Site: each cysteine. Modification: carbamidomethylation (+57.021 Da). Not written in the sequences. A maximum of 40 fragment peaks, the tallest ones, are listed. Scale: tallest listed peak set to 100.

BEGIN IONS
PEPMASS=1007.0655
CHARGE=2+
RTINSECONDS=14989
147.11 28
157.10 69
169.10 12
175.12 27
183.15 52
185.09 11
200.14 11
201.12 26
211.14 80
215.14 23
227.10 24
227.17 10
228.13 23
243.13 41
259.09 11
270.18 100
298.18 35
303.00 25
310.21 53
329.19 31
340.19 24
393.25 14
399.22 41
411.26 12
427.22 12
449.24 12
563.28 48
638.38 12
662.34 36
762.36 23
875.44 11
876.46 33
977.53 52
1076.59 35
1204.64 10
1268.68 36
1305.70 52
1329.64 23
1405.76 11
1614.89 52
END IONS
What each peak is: 147.11 y1 +K, 449.24 y4 +TSN, 563.28 y5 +N, 662.34 y6 +V, 876.46 y8 +TL, 977.53 y9 +T, 1076.59 y10 +V, 1204.64 y11 +Q, 1305.70 y12 +T, 1614.89 y15 +PLV, 157.10 b1 +[+43.0058]-L, 270.18 b2 +L, 399.22 b3 +E, 183.15 int PL-CO, 200.14 int QV-CO, 201.12 int VT, 211.14 int PL, 215.14 int TL, 227.10 int EP, 228.13 int QV, 243.13 int LE, 310.21 int PLV, 340.19 int LEP, 411.26 int PLVT
Plausible peptides:
1) [+43.0058]-LLEPLVTQVTTLVNTSNK [0.99]
Elemental formula: C88H153N23O30
Intensity explained: 75%
Bonds covered: 12 of 17
Species: Homo sapiens
Neutral mass: 2012.116 Da

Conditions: Species: Homo sapiens. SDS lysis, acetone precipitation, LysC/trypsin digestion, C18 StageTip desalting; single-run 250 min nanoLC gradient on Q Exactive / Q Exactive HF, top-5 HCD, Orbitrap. Conditions of this sample: material: cell line; strain: OVSAHO. The proteins were cleaved with trypsin. Fragmentation method: HCD.